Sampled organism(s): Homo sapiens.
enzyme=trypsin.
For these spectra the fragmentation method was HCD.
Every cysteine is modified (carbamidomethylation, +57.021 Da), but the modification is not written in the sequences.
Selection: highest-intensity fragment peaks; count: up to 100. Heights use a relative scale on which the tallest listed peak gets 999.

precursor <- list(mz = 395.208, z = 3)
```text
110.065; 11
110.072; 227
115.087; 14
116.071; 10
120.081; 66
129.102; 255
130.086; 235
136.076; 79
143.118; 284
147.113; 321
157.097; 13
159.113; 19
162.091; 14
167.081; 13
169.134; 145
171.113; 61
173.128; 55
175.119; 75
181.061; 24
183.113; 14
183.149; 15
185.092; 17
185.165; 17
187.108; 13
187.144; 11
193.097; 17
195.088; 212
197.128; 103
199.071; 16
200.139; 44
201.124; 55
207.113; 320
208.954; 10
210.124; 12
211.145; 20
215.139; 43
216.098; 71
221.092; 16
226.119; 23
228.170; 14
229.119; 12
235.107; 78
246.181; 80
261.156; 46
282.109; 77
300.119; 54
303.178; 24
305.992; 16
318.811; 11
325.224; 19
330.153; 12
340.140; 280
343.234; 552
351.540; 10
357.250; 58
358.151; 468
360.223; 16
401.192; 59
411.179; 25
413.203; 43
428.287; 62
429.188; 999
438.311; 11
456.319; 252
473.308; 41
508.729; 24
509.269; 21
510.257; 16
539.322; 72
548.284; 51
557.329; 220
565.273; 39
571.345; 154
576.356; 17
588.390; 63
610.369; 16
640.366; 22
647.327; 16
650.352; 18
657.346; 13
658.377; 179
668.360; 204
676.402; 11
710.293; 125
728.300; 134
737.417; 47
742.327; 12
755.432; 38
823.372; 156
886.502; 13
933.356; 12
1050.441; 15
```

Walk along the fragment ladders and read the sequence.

Precursor (3+) at m/z 395.208: neutral mass 1182.602 Da.

With water plus a proton (19.018) as the starting point, the y ladder from the C-terminus reads:
y1 147.113: +128.095 = K
y2 246.181: +99.068 = V
y3 343.234: +97.053 = P
y4 456.319: +113.085 = L/I
y5 571.345: +115.026 = D
y6 658.377: +87.032 = S
y7 755.432: +97.055 = P
MH+ exceeds the last y ion by 428.18, corresponding to a gap, left open

Starting from a proton (1.007), the b series reads from the N-terminus:
b2 195.088: +194.081 = maybe G + H; order not shown
b3 358.151: +163.063 = Y
b4 429.188: +71.037 = A
b ion 728.300: +299.112 = a gap, left open

Putting the steps together: [194.081]YAPSDLPVK. This is not a full sequence. Each L may be isoleucine.

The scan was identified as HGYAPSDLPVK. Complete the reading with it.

Gap 194.081 -> HG (194.080)
The peptide's calculated mass is 1182.603 Da.

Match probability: 0.99
Identified fragments: b4 429.188 | y3 343.234 | b3 358.151 | y1 147.113 | int. YA-CO 207.113 | b3-H2O 340.140 | y1-H2O 129.102 | y4 456.319 | y1-NH3 130.086 | immonium H 110.072 | b2 195.088 | y6 658.377 | b8-H2O 823.372 | y5 571.345 | int. PV-CO 169.134 | b7 728.300 | b7-H2O 710.293 | int. PV 197.128 | y2 246.181 | immonium Y 136.076 | int. YA 235.107 | int. PSD-H2O 282.109 | a4 401.192 | int. DL-CO 201.124 | int. PSD 300.119 | y7-H2O 737.417 | int. PSDL 413.203 | y7 755.432 | b4-H2O 411.179 | y6-H2O 640.366 | int. LP 211.145 | y3-H2O 325.224 | int. PS 185.092 | int. GY-CO 193.097 | int. PSDLP 510.257 | int. GY 221.092 | int. LP-CO 183.149 | y2-H2O 228.170 | int. PS-CO 157.097 | int. PS-H2O 167.081 | int. DL 229.119 | a3 330.153